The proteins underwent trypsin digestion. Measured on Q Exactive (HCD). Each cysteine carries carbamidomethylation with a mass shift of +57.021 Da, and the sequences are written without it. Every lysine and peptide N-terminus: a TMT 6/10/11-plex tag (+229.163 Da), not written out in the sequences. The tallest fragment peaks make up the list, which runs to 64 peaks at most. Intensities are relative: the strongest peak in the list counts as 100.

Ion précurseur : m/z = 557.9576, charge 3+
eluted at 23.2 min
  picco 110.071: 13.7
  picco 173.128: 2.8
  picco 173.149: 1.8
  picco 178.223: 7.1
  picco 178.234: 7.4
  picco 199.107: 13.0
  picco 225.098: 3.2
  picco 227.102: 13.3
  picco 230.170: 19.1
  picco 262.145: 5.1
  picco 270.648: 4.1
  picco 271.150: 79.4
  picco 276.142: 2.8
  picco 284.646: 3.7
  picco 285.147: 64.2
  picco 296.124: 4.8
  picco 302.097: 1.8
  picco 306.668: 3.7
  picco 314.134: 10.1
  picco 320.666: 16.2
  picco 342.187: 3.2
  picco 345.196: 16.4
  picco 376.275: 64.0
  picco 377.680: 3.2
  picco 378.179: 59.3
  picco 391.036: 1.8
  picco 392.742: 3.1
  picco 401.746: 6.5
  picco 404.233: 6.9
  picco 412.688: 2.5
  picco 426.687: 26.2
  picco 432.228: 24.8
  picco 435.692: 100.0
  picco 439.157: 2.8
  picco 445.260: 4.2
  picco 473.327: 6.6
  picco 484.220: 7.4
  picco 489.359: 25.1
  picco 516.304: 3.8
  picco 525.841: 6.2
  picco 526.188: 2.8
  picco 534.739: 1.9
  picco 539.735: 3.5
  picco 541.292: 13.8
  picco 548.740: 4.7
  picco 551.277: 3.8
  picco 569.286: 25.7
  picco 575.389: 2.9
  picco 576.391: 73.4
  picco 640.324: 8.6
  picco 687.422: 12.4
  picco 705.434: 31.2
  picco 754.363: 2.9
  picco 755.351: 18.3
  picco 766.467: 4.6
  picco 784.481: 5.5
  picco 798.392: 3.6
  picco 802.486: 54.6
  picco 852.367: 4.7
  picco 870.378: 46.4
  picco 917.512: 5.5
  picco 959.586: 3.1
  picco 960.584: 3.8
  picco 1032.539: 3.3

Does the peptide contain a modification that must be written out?
None.

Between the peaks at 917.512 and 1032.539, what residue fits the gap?
The gap amounts to 115.027; the matching residue is aspartate (D) at residue mass 115.027.

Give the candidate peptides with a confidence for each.
DSHADDPESIK (very strong)

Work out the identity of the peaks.
435.69 -> b6 2+, 576.39 -> y3, 285.15 -> b3 2+, 376.28 -> y1, 378.18 -> b5 2+, 802.49 -> y5, 870.38 -> b6, 705.43 -> y4, 426.69 -> b6-H2O 2+, 569.29 -> b3, 489.36 -> y2, 432.23 -> b2, 230.17 -> intact tag, 755.35 -> b5, 345.20 -> b1, 320.67 -> b4 2+, 541.29 -> a3, 110.07 -> imm(H), 227.10 -> PE internal, 199.11 -> PE-CO internal, 687.42 -> y4-H2O, 314.13 -> PES internal, 640.32 -> b4, 484.22 -> b7 2+, 404.23 -> a2, 401.75 -> y5 2+, 784.48 -> y5-H2O, 917.51 -> y6, 296.12 -> PES-H2O internal, 548.74 -> b8 2+, 852.37 -> b6-H2O, 551.28 -> b3-H2O, 539.74 -> b8-H2O 2+, 1032.54 -> y7, 225.10 -> SH internal, 392.74 -> y5-H2O 2+, 439.16 -> HADD internal, 276.14 -> b3-H2O 2+, 302.10 -> ADD internal

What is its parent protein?
Eukaryotic translation initiation factor 4 gamma, 3 (Eif4g3, A0A8I6A378), residues 925 to 935 (not unique: other genes encoding it, 1).

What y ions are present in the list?
y1, y2, y3, y4, y5, y6 and y7.

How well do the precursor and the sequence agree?
The computed m/z is 557.9579; the error is therefore -0.5 ppm.